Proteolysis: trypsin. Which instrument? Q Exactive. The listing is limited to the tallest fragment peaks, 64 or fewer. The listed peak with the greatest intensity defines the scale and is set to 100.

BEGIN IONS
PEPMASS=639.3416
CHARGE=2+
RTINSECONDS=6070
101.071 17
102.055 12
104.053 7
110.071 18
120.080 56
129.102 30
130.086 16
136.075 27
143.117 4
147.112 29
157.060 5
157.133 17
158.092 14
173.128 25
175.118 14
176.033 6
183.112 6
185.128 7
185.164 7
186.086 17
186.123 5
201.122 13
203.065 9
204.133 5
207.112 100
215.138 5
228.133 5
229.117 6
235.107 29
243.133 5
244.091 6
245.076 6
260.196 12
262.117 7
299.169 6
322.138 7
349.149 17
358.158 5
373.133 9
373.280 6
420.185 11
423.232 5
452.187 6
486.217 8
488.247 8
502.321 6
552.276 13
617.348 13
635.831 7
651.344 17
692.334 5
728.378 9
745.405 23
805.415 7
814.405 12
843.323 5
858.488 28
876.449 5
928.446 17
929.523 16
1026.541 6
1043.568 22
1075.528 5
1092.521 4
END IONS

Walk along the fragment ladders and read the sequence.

Neutral mass 1276.669 Da (precursor m/z 639.3416, 2+).

y series | from C-terminus | start H2O + H+ (19.018):
y1 147.112: +128.094 = K
y2 260.196: +113.084 = L/I
y3 373.280: +113.084 = L/I
y4 502.321: +129.041 = E
y5 617.348: +115.027 = D
y6 745.405: +128.057 = Q
y7 858.488: +113.083 = L/I
y8 929.523: +71.035 = A
y9 1043.568: +114.045 = N
The last y ion falls 234.11 short of MH+, which corresponds to a gap that could be A + Y, or F + S, or H + P

The b series is read from the N-terminus and starts from a proton (1.007):
b2 235.107: +234.100 = a gap that could be A + Y, or F + S, or H + P
b3 349.149: +114.042 = N
b4 420.185: +71.036 = A

Sequence with mass gaps: [234.100 Da]NALQDELLK. Each L may be isoleucine.

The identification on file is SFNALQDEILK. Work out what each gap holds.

SF accounts for the 234.100 gap (calc. 234.100).
Peptide mass: 1276.666 Da (calculated).

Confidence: 0.99
Ion assignments: immonium Q (101.071) | immonium E (102.055) | immonium F (120.080) | y1-H2O (129.102) | y1-NH3 (130.086) | y1 (147.112) | internal AL-CO (157.133) | internal NA-CO (158.092) | internal AL (185.128) | internal NA (186.086) | a2 (207.112) | internal EI-CO (215.138) | b2 (235.107) | internal EI (243.133) | internal QD (244.091) | internal DE (245.076) | y2 (260.196) | internal FN (262.117) | internal NAL (299.169) | b3 (349.149) | internal DEI (358.158) | internal QDE (373.133) | y3 (373.280) | b4 (420.185) | internal LQDE (486.217) | y4 (502.321) | y5 (617.348) | y6-NH3 (728.378) | y6 (745.405) | y7 (858.488) | y8 (929.523) | y9-NH3 (1026.541) | y9 (1043.568)